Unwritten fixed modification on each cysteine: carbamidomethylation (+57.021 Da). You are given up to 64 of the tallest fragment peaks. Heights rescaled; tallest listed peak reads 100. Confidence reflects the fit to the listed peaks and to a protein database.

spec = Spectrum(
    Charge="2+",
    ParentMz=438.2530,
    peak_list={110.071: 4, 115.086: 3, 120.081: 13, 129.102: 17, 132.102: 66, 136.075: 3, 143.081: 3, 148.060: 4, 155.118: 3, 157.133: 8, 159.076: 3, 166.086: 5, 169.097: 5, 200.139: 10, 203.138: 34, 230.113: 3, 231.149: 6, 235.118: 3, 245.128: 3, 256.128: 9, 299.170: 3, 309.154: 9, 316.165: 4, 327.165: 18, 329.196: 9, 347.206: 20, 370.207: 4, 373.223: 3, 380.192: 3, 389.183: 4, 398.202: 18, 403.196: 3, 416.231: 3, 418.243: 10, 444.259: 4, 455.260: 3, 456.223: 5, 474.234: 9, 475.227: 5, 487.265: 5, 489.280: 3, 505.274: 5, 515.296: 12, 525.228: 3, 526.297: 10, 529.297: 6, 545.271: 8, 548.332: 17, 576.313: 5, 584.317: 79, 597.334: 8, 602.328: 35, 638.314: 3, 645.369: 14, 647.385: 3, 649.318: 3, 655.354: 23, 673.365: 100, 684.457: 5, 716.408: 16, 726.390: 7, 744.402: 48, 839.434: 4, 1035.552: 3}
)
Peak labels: 115.086 = AA-CO internal, 120.081 = imm. F, 132.102 = y1, 143.081 = AA internal, 159.076 = AS internal, 169.097 = PA internal, 200.139 = b2, 203.138 = y2, 230.113 = ASA internal, 245.128 = FP internal, 256.128 = PAS internal, 316.165 = AFP internal, 327.165 = PASA internal, 329.196 = b3-H2O, 347.206 = b3, 398.202 = PASAA internal, 403.196 = FPAS internal, 444.259 = b4, 515.296 = b5, 529.297 = y6, 584.317 = b6-H2O, 602.328 = b6, 645.369 = a7, 655.354 = b7-H2O, 673.365 = b7, 716.408 = a8, 726.390 = b8-H2O, 744.402 = b8
First choice: KAFPASAAL
Assignment confidence: near certain
Modified residues: none | Chemical formula: C41H66N10O11 | Calculated mass: 874.4913 Da | Mass error: +0.2 ppm | Cleavages seen: 7 of 8 | Measured neutral mass: 874.491 Da | Residues the ladder does not order: K1-A2

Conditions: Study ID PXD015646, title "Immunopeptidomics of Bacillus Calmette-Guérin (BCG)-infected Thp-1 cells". Sample conditions: organism: Homo sapiens infected with Mycobacterium bovis BCG; strain: THP-1; material: macrophage-like cells (PMA-differentiated); treatment: infection with BCG-GFP; extract: HLA class I-bound peptides (W6/32 immunoprecipitation); fraction: pooled odd HPLC fractions. The peptides went into the measurement without being digested by a protease. Instrument | Orbitrap Fusion Lumos.